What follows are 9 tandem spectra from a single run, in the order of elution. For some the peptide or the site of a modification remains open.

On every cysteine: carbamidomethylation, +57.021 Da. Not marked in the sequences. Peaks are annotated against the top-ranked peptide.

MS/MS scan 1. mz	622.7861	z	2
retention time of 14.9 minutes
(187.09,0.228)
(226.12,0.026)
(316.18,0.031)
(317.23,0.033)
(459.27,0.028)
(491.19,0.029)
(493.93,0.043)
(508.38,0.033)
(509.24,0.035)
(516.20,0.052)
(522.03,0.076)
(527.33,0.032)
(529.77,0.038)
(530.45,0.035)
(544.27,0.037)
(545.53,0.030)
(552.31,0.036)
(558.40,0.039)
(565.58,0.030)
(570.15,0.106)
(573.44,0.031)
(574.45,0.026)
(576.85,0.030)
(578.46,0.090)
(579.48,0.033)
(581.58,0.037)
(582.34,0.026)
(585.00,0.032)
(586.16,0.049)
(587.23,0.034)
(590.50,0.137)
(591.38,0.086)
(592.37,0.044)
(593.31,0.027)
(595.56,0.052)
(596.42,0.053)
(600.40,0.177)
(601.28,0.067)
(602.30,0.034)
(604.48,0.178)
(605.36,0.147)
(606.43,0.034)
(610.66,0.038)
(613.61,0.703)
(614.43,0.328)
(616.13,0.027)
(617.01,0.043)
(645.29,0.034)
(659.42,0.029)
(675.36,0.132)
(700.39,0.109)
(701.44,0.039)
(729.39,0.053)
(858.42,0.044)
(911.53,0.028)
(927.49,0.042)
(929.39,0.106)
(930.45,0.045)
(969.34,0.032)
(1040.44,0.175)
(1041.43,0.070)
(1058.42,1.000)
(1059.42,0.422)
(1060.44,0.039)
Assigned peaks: y2 +PA (187.09), y3 +E (316.18), y5 +EA (516.20), y6 +E (645.29), b6 (600.40), b7 +E (729.39), b8 +E (858.42), b9 +A (929.39), b10 +E (1058.42), b11(2+) +P (578.46), b10-H2O (1040.44), precursor-H2O(2+) (613.61), b6 iso1 (601.28), b9 iso1 (930.45), b10 iso1 (1059.42)
Possible peptides:
* EAEKAAEEAEPA	firm, 99%
Modified residues: none; Molecular formula: C51H81N13O23; Theoretical neutral mass: 1243.5568 Da; Error: +0.7 ppm; Bonds covered: 6 of 11; Cleavage: one end was not made by the enzyme; Order not fixed by the main ion series: E1-A6

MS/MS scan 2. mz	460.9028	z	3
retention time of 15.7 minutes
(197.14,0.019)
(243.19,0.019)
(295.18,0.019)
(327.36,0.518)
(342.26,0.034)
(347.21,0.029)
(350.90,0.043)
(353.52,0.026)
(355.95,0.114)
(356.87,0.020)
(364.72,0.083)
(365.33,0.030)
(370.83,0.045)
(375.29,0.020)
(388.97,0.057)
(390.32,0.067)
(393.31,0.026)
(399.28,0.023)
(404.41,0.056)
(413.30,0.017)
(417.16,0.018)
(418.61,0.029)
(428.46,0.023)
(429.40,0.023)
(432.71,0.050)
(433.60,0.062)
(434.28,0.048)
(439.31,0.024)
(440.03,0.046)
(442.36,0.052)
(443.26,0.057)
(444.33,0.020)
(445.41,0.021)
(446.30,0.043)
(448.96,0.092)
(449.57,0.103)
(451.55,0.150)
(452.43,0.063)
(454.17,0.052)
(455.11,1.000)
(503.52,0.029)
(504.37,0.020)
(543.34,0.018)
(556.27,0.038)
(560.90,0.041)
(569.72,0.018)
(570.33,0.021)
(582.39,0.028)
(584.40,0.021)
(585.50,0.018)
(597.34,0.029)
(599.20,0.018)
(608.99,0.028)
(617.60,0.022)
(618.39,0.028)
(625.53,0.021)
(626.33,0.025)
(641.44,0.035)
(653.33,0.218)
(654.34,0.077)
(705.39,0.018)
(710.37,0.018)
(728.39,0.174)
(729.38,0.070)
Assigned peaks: y5 (653.33), y5(2+) (327.36), b5 (584.40), b6 +G (641.44), b7 +S (728.39), b7(2+) (364.72), b7-H2O(2+) (355.95), precursor-H2O(3+) (455.11), y5 iso1 (654.34), b7 iso1 (729.38)
Possible peptides:
* LERNAGSPVYM[Oxidation]K	firm, 99%
Modified residues: oxidation on M11; Molecular formula: C59H97N17O19S; Theoretical neutral mass: 1379.6867 Da; Error: -0.1 ppm; Bonds covered: 3 of 11; Cleavage: one end was not made by the enzyme; Order not fixed by the main ion series: L1-A5, P8-K12

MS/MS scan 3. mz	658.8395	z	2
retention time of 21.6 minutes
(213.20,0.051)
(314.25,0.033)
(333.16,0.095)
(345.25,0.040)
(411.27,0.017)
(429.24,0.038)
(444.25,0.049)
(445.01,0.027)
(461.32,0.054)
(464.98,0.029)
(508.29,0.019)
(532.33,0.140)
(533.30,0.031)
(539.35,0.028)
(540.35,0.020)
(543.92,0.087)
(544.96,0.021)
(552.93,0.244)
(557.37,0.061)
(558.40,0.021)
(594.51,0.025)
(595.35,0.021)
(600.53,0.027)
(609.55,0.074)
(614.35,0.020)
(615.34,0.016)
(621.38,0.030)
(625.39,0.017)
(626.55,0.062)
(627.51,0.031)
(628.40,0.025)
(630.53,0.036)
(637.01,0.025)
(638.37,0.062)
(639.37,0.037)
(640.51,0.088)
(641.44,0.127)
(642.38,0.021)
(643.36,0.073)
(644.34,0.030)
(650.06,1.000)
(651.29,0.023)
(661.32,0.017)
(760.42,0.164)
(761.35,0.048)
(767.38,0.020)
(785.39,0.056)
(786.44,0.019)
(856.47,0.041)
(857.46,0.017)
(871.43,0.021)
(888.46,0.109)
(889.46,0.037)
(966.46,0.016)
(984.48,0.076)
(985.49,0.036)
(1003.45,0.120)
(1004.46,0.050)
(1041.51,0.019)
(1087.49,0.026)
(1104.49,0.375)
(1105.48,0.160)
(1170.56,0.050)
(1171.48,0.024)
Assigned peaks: y3 +GEK (333.16), y4 +Q (461.32), y5 +A (532.33), y7 +VE (760.42), y8 +Q (888.46), y9 +D (1003.45), y10 +T (1104.49), y10(2+) (552.93), b2 +VL (213.20), b3 +T (314.25), b4 +D (429.24), b5 +Q (557.37), b7 +VE (785.39), b8 +A (856.47), b9 +Q (984.48), b10 +G (1041.51), b11 +E (1170.56), y4-NH3 (444.25), y6-H2O (643.36), y8-NH3 (871.43), y10-NH3 (1087.49), y10-H2O(2+) (543.92), b4-H2O (411.27), b5-H2O (539.35), b6-H2O (638.37), b7-H2O (767.38), b9-H2O (966.46), precursor-H2O(2+) (650.06), y5 iso1 (533.30), b5 iso1 (558.40), y7 iso1 (761.35), b7 iso1 (786.44), b8 iso1 (857.46), y8 iso1 (889.46), y9 iso1 (1004.46), y10 iso1 (1105.48), b11 iso1 (1171.48)
Possible peptides:
* VLTDQVEAQGEK	firm, 99%
Modified residues: none; Molecular formula: C55H93N15O22; Theoretical neutral mass: 1315.6620 Da; Error: +1.9 ppm; Bonds covered: 9 of 11; Cleavage: one end was not made by the enzyme; Order not fixed by the main ion series: V1-L2, V6-E7

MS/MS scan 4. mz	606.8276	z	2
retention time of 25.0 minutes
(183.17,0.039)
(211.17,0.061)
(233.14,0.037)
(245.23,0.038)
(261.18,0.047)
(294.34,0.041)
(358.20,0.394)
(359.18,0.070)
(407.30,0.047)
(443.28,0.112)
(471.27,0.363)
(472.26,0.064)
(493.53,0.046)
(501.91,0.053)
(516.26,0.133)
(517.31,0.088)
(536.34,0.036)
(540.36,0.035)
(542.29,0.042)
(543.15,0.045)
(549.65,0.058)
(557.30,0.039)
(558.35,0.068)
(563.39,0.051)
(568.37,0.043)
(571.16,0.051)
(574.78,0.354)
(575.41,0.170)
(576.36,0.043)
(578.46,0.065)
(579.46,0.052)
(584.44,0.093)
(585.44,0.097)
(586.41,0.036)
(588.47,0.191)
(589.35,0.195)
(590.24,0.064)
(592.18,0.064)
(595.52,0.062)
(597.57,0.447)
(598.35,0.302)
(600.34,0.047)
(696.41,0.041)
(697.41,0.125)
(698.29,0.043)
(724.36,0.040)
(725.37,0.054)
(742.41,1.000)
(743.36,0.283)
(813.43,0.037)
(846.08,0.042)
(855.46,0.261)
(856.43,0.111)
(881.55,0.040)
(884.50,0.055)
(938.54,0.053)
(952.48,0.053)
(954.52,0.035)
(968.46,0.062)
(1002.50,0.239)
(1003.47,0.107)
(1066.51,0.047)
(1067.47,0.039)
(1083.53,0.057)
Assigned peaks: -
Possible peptides: no reliable match

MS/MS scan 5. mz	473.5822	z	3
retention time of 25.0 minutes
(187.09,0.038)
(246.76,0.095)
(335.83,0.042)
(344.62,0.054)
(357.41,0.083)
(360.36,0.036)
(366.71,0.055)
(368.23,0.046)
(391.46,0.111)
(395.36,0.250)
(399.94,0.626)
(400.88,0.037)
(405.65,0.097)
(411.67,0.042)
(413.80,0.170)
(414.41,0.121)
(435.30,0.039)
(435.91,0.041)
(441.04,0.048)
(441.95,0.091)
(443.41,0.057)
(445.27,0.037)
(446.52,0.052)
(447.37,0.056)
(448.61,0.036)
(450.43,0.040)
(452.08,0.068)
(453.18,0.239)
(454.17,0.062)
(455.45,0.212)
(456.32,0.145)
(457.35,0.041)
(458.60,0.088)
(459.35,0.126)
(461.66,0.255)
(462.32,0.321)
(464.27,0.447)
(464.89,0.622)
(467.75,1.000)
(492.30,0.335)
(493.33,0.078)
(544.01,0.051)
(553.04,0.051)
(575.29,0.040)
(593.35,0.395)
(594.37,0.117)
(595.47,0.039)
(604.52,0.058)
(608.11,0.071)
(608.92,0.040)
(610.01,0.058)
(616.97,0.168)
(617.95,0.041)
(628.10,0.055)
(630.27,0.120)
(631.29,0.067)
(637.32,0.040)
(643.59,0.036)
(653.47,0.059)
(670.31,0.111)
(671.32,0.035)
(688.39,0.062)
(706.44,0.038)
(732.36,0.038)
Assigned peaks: y4 (492.30), y4(2+) (246.76), y5 +T (593.35), y6 +L (706.44), y12(2+) (616.97), b2 +GE (187.09), b5 +KGS (459.35), b7 +GN (630.27), b8(2+) +T[Dehydrated] (357.41), b9(2+) +L (413.80), b10(2+) +T (464.27), y5-H2O (575.29), y6-H2O (688.39), b10-H2O(2+) (455.45), y7(2+) or y3 (395.36), precursor-H2O(3+) (467.75), y4 iso1 (493.33), y5 iso1 (594.37)
Possible peptides:
* GEKGSGNT[Dehydrated]LTPFTK	fair, 80%

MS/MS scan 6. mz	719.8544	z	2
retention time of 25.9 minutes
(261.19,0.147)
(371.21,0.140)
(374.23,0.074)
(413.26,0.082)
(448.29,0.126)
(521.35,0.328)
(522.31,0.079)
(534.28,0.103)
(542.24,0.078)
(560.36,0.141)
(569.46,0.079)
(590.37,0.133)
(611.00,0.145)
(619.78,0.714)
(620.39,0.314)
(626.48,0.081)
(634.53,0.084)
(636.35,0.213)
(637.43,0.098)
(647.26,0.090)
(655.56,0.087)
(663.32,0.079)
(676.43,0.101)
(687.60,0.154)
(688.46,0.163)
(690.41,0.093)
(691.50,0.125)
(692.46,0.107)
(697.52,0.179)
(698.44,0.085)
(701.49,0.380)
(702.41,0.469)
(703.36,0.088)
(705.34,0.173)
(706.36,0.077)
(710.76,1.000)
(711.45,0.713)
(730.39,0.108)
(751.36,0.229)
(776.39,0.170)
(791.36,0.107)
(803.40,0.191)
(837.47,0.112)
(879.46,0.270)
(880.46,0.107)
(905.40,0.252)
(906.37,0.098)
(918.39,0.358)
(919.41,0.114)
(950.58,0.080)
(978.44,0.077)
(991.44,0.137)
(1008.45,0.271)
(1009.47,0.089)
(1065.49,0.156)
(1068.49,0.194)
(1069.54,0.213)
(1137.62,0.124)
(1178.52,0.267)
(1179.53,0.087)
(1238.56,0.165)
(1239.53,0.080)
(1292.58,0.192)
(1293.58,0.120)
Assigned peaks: y2 +NK (261.19), y3 +I (374.23), y4 +F (521.35), y5 +D (636.35), y6 +D (751.36), y7 +K (879.46), y8 +E (1008.45), y9 +E (1137.62), y9(2+) (569.46), y10 +T (1238.56), y10(2+) (619.78), y11(2+) +L (676.43), b6 (688.46), b7 +D (803.40), b8 +D (918.39), b9 +F (1065.49), b10 +I (1178.52), b11 +N (1292.58), y8-NH3 (991.44), b4-H2O (413.26), b5-H2O (542.24), b5 or y9-H2O(2+) (560.36), precursor-H2O(2+) (710.76), y4 iso1 (522.31), y5 iso1 (637.43), y7 iso1 (880.46), b8 iso1 (919.41), y8 iso1 (1009.47), b10 iso1 (1179.53), y10 iso1 (1239.53), b11 iso1 (1293.58)
Possible peptides:
* SLTEEKDDFINK	firm, 99%
Modified residues: none; Molecular formula: C62H99N15O24; Theoretical neutral mass: 1437.6987 Da; Error: -3.1 ppm; Bonds covered: 11 of 11; Cleavage: one end was not made by the enzyme; Order not fixed by the main ion series: none

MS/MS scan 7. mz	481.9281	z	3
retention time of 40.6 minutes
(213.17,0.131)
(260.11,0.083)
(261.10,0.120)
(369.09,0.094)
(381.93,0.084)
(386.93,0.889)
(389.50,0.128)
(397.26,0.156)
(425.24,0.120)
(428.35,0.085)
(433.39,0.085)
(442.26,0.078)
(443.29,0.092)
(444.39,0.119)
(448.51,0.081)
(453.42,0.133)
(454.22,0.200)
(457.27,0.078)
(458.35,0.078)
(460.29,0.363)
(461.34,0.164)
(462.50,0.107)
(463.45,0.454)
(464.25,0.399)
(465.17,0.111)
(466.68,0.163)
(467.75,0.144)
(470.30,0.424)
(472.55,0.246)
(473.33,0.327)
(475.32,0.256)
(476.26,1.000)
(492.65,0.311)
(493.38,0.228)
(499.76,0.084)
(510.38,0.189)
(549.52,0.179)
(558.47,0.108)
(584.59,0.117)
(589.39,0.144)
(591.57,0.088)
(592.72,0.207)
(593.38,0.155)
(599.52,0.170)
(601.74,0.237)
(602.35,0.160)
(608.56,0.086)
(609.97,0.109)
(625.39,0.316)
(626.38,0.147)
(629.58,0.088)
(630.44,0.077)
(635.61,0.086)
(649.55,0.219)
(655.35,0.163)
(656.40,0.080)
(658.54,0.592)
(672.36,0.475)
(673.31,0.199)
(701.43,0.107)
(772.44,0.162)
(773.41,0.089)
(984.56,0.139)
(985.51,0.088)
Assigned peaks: y2 +LK (260.11), y3 +H (397.26), y4 +L (510.38), y5 +D (625.39), y6 +F (772.44), y6(2+) (386.93), y7(2+) +D (444.39), y8 +P (984.56), y8(2+) (492.65), y9(2+) +M (558.47), y10(2+) +S (601.74), y11(2+) +I (658.54), b4 (460.29), b6 +PD (672.36), b4-H2O (442.26), b4-NH3 (443.29), b10(2+) or y10-H2O(2+) (592.72), b11(2+) or y11-H2O(2+) (649.55), precursor-H2O(3+) (476.26), y5 iso1 (626.38), b6 iso1 (673.31), y6 iso1 (773.41), y8 iso1 (985.51)
Possible peptides:
* KISMPDFDLHLK	firm, 99%
Modified residues: none; Molecular formula: C66H106N16O18S; Theoretical neutral mass: 1442.7592 Da; Error: +2.3 ppm; Bonds covered: 10 of 11; Cleavage: one end was not made by the enzyme; Order not fixed by the main ion series: L11-K12

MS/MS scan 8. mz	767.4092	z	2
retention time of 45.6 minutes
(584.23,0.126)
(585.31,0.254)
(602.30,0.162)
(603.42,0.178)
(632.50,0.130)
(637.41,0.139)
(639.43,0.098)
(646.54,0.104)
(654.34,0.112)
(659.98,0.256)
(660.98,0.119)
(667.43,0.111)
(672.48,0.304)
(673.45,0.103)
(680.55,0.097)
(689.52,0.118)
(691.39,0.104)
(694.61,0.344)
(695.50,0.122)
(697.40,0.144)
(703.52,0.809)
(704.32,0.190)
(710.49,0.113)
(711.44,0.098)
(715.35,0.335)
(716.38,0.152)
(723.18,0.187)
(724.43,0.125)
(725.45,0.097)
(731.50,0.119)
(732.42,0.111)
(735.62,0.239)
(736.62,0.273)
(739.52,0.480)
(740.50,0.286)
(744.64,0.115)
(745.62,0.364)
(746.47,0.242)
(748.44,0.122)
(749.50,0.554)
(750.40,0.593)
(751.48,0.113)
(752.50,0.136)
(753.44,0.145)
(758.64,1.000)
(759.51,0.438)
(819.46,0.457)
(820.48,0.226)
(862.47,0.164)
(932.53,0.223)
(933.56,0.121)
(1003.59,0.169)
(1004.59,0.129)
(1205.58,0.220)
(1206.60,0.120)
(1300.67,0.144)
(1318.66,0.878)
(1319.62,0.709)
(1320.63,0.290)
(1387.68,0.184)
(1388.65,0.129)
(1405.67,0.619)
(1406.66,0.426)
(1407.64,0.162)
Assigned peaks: -
Possible peptides: no reliable match

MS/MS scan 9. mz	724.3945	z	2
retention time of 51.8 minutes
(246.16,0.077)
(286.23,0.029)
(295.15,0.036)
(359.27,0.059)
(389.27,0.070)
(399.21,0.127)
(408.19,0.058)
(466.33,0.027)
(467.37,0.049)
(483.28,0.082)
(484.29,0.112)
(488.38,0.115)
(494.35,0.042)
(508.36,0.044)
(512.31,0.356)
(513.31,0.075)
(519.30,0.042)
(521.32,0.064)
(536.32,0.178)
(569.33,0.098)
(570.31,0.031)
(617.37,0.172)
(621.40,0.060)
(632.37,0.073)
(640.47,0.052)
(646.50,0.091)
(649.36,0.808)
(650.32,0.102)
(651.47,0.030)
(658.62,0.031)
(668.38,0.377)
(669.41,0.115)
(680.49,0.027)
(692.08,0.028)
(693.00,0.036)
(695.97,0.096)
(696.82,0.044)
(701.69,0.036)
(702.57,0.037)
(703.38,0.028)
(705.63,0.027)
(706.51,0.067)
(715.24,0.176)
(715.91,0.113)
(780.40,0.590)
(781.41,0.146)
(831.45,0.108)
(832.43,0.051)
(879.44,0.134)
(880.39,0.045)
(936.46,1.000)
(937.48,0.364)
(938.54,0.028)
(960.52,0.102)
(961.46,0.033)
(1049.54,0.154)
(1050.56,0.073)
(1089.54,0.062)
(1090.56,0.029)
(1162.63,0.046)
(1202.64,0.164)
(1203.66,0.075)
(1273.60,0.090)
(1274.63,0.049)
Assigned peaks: y4 (488.38), y5 +E (617.37), y6 +Y (780.40), y7 +V (879.44), y8 +G (936.46), y9 +L (1049.54), y10 +L (1162.63), y11(2+) +E (646.50), y12(2+) +V (695.97), b3 +GVE (286.23), b4 +L (399.21), b5 +L (512.31), b6 +G (569.33), b7 +V (668.38), b8 +Y (831.45), b9 +E (960.52), y11-H2O (1273.60), b5-H2O (494.35), a5 (484.29), a7 (640.47), precursor-H2O(2+) (715.24), b5 iso1 (513.31), b6 iso1 (570.31), b7 iso1 (669.41), y6 iso1 (781.41), b8 iso1 (832.43), y7 iso1 (880.39), y8 iso1 (937.48), b9 iso1 (961.46), y9 iso1 (1050.56)
Possible peptides:
* GVELLGVYERELA	firm, 98%
Modified residues: none; Molecular formula: C65H106N16O21; Theoretical neutral mass: 1446.7718 Da; Error: +1.8 ppm; Bonds covered: 9 of 12; Cleavage: one end was not made by the enzyme; Order not fixed by the main ion series: R10-A13

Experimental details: Instrument: Orbitrap Fusion ETD; fragmentation: CID. Fragment tolerance: 0.5 m/z. Source: synthetic peptides.